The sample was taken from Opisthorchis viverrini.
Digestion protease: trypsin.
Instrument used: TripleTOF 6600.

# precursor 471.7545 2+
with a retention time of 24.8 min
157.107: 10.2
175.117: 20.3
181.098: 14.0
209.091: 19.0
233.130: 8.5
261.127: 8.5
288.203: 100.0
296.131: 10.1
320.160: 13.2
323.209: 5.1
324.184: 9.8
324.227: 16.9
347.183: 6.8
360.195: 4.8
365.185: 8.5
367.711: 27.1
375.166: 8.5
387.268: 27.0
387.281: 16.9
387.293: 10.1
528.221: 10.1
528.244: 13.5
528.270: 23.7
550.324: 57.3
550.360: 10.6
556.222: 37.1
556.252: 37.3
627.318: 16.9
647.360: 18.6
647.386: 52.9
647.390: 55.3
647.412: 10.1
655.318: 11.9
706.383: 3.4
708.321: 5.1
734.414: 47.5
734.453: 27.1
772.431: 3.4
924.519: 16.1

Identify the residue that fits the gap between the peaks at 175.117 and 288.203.
Between the peaks lies a gap of 113.086, matching leucine or isoleucine (L/I), for which the residue mass is 113.084.

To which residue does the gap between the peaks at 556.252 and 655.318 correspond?
The interval measures 99.066 and matches valine (V), residue mass 99.068.

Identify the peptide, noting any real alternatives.
#1 (pyro)-QPSPYVLR [firm]

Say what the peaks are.
157.107  y1-H2O
175.117  y1
181.098  a2
209.091  b2
233.130  internal PY-CO
261.127  internal PY
288.203  y2
296.131  b3
360.195  internal PYV
367.711  y6(2+)
375.166  b4-H2O
387.268  y3
528.244  a5
550.324  y4
556.252  b5
627.318  a6
647.386  y5
655.318  b6
734.414  y6

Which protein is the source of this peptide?
C2 domain-containing protein (T265_03596, A0A074ZR69), residues 1818 to 1825 (not unique: other genes encoding it, 1).

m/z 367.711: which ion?
Peak m/z 367.711 -> y6(2+): the last 6 residues (SPYVLR), charge 2+.